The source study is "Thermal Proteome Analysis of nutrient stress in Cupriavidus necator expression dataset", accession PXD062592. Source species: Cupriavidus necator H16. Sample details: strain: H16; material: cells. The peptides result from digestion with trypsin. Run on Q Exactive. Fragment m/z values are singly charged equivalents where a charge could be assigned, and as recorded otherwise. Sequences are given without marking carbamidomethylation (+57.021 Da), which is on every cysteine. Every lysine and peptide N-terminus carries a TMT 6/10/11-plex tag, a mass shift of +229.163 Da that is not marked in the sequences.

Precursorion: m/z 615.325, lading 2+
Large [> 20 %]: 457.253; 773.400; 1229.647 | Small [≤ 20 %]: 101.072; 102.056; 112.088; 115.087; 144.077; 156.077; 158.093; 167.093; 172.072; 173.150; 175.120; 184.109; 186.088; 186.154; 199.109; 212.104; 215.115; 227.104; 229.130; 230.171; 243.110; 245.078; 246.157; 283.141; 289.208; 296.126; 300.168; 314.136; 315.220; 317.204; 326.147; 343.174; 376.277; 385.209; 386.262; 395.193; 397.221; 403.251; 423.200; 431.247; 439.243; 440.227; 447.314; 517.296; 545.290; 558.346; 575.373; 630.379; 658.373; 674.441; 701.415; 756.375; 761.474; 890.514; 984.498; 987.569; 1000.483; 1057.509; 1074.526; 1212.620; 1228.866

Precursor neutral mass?
The m/z less the proton mass (1.00728), all multiplied by 2, is 1228.635 Da.

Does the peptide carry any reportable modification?
Modifications to report: none.

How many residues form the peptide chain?
Its length is 9 residues.

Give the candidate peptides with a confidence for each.
SNNIDPNAR
Estimated confidence: near certain, 99%

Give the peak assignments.
175.120 = y(1); 246.157 = y(2); 457.253 = y(4); 229.130 = y(4)^2+; 317.204 = b(1); 431.247 = b(2); 545.290 = b(3); 658.373 = b(4); 773.400 = b(5); 984.498 = b(7); 158.093 = y(1)-NH3; 343.174 = y(3)-NH3; 439.243 = y(4)-H2O; 440.227 = y(4)-NH3; 756.375 = b(5)-NH3; 289.208 = a(1); 403.251 = a(2); 517.296 = a(3); 630.379 = a(4); 1229.647 = p; 184.109 = internal PN-CO; 186.088 = internal NA; 212.104 = internal PN; 283.141 = internal PNA; 112.088 = imm R-NH3; 230.171 = intact tag

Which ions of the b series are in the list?
b1, b2, b3, b4, b5 and b7.